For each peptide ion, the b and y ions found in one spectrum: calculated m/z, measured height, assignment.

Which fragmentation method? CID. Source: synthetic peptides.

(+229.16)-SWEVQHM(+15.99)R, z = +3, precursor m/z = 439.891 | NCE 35
175.12 4 y1
230.11 7 y3²⁺
294.14 15 y4²⁺
317.20 7 b1
322.15 11 y2
343.67 33 y5²⁺
459.21 44 y3
498.76 15 b6²⁺
503.28 19 b2
572.28 7 b7²⁺
587.27 37 y4
632.32 100 b3
686.34 7 y5
731.39 26 b4
859.45 11 b5

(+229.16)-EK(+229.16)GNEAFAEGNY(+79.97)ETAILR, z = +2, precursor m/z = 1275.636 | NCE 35
401.29 2 y3
472.32 7 y4
573.37 22 y5
658.80 3 y11²⁺
702.41 8 y6
716.47 17 b2
717.89 4 b9²⁺
732.33 3 y12²⁺
746.40 5 b10²⁺
773.49 9 b3
803.42 2 b11²⁺
832.37 1 y14²⁺
887.54 28 b4
889.39 3 y15²⁺
924.93 4 b12²⁺
945.44 7 y7
989.45 6 b13²⁺
1016.58 60 b5
1039.98 2 b14²⁺
1059.49 13 y8
1075.50 8 b15²⁺
1087.61 46 b6
1096.53 51 y17²⁺
1116.51 94 y9
1132.04 11 b16²⁺
1188.58 28 b17²⁺
1234.68 83 b7
1245.55 24 y10
1305.72 34 b8
1316.59 22 y11
1434.76 100 b9
1463.66 20 y12
1491.78 9 b10
1534.69 35 y13
1605.83 11 b11
1663.74 5 y14
1777.78 8 y15
1834.80 14 y16
1848.86 2 b12
1977.90 7 b13

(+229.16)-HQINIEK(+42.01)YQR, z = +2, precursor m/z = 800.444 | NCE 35
303.18 3 y2
367.23 45 b1
418.25 2 b5²⁺
466.24 9 y3
482.77 3 b6²⁺
495.29 60 b2
496.76 8 y7²⁺
567.83 25 b7²⁺
608.37 38 b3
636.35 83 y4
649.36 4 b8²⁺
713.39 6 b9²⁺
722.41 47 b4
765.39 28 y5
835.50 33 b5
878.47 22 y6
964.54 73 b6
992.52 79 y7
1105.60 80 y8
1134.65 35 b7
1233.66 100 y9
1297.71 13 b8
1425.77 22 b9

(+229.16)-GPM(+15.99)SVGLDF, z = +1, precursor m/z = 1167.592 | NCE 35
531.28 4 b3
618.31 9 b4
717.38 22 b5
774.40 9 b6
881.41 8 y8
887.49 23 b7
1002.51 100 b8

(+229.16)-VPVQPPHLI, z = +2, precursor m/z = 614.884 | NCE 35
329.24 27 b1
382.24 4 y3
450.77 1 y8²⁺
479.30 19 y4
492.80 100 b7²⁺
525.36 8 b3
549.34 48 b8²⁺
576.35 54 y5
653.42 75 b4
704.41 1 y6
750.47 3 b5
900.53 31 y8
984.58 3 b7